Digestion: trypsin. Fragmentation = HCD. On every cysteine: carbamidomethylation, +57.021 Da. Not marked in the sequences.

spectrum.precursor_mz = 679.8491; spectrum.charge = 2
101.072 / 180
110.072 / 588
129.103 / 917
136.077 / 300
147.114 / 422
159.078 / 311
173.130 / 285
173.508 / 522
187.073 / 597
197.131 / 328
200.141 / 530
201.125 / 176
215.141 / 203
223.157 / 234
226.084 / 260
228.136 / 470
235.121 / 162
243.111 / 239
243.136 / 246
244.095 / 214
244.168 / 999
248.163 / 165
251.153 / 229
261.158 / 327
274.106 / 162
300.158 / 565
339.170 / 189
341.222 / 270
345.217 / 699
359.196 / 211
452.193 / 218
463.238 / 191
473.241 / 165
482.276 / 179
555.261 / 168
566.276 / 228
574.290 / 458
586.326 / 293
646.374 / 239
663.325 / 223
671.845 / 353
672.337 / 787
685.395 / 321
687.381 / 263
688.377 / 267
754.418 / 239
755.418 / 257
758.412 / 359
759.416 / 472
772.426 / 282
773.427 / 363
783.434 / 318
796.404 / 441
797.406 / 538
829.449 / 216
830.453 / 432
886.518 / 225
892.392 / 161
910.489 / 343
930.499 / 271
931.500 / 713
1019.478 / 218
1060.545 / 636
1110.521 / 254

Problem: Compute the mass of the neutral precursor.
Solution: Mass (neutral) 1357.684 Da, computed as (m/z − 1.00728) × 2.

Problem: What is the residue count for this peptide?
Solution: 13 amino acid residues.

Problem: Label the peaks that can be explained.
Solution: 244.168 -> y2; 129.103 -> y1-18; 187.073 -> b2; 300.158 -> b3; 574.290 -> y5; 147.114 -> y1; 758.412 -> y7; 159.078 -> a2; 930.499 -> y9; 829.449 -> y8; 359.196 -> y3; 101.072 -> imm(Q)

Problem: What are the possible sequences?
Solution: DAIETAAISQDPK
Confidence: firm, 99%
Not ruled out: none in contention

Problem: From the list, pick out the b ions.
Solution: b2 and b3.

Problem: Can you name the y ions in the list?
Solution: y1, y2, y3, y5, y7, y8 and y9.

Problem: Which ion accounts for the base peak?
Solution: The identity of the m/z 244.168 peak is y2: the last 2 residues (PK), charge 1+.

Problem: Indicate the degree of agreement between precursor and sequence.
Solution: theoretical_mz=679.8435; error=+8.2 ppm.